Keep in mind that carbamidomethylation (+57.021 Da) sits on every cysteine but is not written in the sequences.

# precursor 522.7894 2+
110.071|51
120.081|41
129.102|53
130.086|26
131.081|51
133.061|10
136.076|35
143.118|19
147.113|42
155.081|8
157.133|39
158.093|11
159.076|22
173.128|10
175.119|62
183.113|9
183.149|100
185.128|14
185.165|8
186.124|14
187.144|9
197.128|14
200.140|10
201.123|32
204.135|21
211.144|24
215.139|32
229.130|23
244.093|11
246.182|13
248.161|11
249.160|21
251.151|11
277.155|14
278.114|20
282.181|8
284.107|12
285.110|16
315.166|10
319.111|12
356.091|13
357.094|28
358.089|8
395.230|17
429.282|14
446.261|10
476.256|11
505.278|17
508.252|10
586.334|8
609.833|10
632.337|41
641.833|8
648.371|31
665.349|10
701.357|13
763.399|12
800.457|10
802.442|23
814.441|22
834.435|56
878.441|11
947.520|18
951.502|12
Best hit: PIADGPVFTK
Confidence: 0.99
Theoretical neutral mass: 1043.5651 Da | Bonds covered: 7 of 9 | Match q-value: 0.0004 | Source protein: Tryptophan synthase alpha chain (trpA, A0A857DGK5) | Position in protein: 56-65 | Organism: Dehalobacter restrictus | Stretches of unproven order: G5-V7
Assigned peaks:
120.081: imm. F
129.102: y1-H2O
130.086: y1-NH3
147.113: y1
183.149: a2
211.144: b2
244.093: int(ADG)
248.161: y2
282.181: b3
395.230: y3
632.337: b7-H2O
648.371: y6
763.399: y7
834.435: y8
947.520: y9

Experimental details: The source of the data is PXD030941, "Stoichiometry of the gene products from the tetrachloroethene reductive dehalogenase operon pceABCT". The sample was sourced from Dehalobacter restrictus. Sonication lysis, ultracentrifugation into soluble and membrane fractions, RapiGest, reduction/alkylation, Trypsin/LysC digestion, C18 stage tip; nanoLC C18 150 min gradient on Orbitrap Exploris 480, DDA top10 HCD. Digest: trypsin. Setup: Orbitrap Exploris 480, HCD.